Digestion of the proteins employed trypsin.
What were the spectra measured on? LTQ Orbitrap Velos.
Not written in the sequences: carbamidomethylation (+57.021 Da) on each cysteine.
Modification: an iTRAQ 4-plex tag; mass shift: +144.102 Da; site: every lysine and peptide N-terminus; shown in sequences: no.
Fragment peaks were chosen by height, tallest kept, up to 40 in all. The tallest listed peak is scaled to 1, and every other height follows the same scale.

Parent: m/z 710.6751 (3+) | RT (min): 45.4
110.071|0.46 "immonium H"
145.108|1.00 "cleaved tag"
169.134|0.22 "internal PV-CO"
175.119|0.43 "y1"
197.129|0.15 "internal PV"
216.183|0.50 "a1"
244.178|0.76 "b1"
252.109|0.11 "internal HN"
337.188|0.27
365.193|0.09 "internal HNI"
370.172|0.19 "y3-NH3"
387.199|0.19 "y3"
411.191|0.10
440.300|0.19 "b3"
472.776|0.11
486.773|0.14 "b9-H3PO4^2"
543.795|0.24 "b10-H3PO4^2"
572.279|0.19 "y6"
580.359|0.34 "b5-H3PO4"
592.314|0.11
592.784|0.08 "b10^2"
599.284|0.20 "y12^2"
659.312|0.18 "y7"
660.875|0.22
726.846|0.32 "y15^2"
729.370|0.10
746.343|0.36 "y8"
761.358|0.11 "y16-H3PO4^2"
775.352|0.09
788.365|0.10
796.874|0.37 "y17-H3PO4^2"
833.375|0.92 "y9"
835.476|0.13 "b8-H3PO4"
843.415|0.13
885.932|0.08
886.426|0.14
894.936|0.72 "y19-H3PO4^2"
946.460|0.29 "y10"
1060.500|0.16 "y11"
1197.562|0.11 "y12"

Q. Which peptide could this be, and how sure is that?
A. VPVAS[Phospho]PSAHNISSSGGAPDR (firm, 98%)

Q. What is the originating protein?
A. Serine/threonine-protein kinase MARK2 (MARK2, Q7KZI7), residues 565 to 584.